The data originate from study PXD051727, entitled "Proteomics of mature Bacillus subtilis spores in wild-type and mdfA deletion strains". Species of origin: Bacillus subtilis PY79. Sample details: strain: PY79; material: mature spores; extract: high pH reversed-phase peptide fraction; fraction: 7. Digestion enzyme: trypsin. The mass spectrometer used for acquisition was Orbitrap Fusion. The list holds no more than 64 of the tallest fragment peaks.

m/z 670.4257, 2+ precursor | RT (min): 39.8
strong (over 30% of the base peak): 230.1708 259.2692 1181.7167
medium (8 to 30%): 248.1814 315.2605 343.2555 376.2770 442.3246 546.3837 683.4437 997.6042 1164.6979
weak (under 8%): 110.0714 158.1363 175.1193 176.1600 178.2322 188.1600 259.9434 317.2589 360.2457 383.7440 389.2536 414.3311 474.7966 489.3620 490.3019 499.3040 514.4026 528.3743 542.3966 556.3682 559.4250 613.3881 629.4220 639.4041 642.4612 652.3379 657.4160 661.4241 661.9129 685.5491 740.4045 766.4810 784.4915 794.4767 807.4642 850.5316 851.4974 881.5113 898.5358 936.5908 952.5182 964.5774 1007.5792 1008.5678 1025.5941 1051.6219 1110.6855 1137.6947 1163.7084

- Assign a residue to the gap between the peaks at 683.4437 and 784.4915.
  The residue mass of threonine (T) is 101.0477, which matches the gap of 101.0478.

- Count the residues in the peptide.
  8 residues long.

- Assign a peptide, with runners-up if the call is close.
  [TMT6plex]-IVNTHGIK[TMT6plex]
Est. probability: 0.99

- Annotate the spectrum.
  y1 376.2770
y2 489.3620
y3 546.3837
y4 683.4437
y5 784.4915
y6 898.5358
y7 997.6042
y7++ 499.3040
b1 343.2555
b2 442.3246
b3 556.3682
b4 657.4160
b5 794.4767
b6 851.4974
b7 964.5774
y5-H2O 766.4810
y5-H2O++ 383.7440
y6-NH3 881.5113
y7-H2O++ 490.3019
b4-H2O 639.4041
a1 315.2605
a2 414.3311
a3 528.3743
a4 629.4220
a7 936.5908
p-H2O++ 661.4241
p-NH3++ 661.9129
imm(H) 110.0714
cleaved tag 230.1708

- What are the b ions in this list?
  b1, b2, b3, b4, b5, b6 and b7.

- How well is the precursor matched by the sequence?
  The mass error is -1.5 ppm, as the calculated m/z is 670.4267.

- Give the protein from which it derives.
  Ribosome maturation factor RimM (rimM, O31740), residues 11 to 18.